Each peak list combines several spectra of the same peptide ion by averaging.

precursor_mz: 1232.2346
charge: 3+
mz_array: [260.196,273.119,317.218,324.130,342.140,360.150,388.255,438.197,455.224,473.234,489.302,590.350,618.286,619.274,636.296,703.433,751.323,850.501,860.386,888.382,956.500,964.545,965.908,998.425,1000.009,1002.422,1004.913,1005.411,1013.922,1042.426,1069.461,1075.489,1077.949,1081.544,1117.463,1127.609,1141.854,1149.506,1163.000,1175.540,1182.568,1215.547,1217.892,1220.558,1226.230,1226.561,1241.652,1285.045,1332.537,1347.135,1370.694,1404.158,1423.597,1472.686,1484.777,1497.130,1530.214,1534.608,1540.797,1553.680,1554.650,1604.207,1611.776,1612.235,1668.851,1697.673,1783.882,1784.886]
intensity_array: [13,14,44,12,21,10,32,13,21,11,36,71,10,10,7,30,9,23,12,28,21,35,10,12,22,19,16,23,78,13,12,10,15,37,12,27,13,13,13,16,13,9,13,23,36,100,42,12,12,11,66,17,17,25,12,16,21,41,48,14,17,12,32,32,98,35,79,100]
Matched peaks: 260.196 is y2 | 273.119 is b3 | 317.218 is y3 | 342.140 is b4-H2O | 360.150 is b4 | 388.255 is y4 | 455.224 is b5-H2O | 473.234 is b5 | 489.302 is y5 | 590.350 is y6 | 618.286 is b6-H2O | 619.274 is b6-NH3 | 636.296 is b6 | 703.433 is y7 | 751.323 is b7 | 850.501 is y8 | 860.386 is a8 | 888.382 is b8 | 964.545 is y9 | 1002.422 is b9 | 1004.913 is b18-H2O(2+) | 1005.411 is b18-NH3(2+) | 1013.922 is b18(2+) | 1042.426 is b19(2+) | 1077.949 is b20(2+) | 1127.609 is y10 | 1163.000 is b22(2+) | 1226.230 is precursor-H2O(3+) | 1226.561 is precursor-NH3(3+) | 1241.652 is y11 | 1332.537 is b12 | 1347.135 is y25(2+) | 1370.694 is y12 | 1404.158 is y26(2+) | 1472.686 is y27(2+) | 1534.608 is b14 | 1540.797 is y14 | 1668.851 is y16 | 1697.673 is b15
Leading candidate: GNTSLYDHNDNTSDYSKNGAGIENYNFITTAGLK (prob. 99%)
Modifications: none
Molecular formula: C158H236N44O59
Bonds covered: 24 of 33
Residues whose order the peaks leave open: G1-T3, D10-T12, S13-D14, S16-N18, G21-I22, L33-K34

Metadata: Organism of origin: Escherichia coli. Fragmented by HCD.